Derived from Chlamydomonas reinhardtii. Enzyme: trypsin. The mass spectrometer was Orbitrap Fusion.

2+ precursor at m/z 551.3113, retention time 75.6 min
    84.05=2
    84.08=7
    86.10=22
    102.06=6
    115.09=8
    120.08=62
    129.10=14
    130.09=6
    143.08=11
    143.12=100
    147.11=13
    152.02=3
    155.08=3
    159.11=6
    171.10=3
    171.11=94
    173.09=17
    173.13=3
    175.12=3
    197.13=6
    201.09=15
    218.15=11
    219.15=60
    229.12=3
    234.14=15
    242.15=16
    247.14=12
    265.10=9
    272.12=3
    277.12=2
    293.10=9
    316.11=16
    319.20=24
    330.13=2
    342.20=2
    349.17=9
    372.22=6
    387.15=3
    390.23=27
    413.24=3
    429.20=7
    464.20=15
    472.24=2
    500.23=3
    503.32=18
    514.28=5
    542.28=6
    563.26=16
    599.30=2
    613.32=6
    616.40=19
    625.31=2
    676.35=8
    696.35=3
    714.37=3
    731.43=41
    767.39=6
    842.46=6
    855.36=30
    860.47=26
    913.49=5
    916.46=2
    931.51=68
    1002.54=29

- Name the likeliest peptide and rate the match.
  VAAEDLLATAK, probability 0.99

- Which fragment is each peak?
  immonium E-H2O: 84.05
immonium K-NH3: 84.08
immonium L/I: 86.10
immonium E: 102.06
AA-CO internal: 115.09
y1-H2O: 129.10
y1-NH3: 130.09
AA internal: 143.08
a2: 143.12
y1: 147.11
AT-H2O internal: 155.08
b2: 171.11
AT internal: 173.09
AE internal: 201.09
y2: 218.15
DL internal: 229.12
b3: 242.15
AAE internal: 272.12
AED internal: 316.11
y3: 319.20
DLL internal: 342.20
y4-H2O: 372.22
AAED internal: 387.15
y4: 390.23
DLLA internal: 413.24
AEDL internal: 429.20
y5: 503.32
b6: 599.30
y6: 616.40
y7: 731.43
y8-H2O: 842.46
y8: 860.47
y9-H2O: 913.49
y9: 931.51
y10: 1002.54

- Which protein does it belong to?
  Inositol-1-monophosphatase (CHLRE_02g085900v5, A8I8K4), residues 35 to 45.

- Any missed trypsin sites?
  None present.

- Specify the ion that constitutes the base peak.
  For m/z 143.12, the assignment is a2: the first 2 residues (VA), charge 1+, minus CO.

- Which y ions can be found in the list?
  y1, y2, y3, y4, y5, y6, y7, y8, y9 and y10.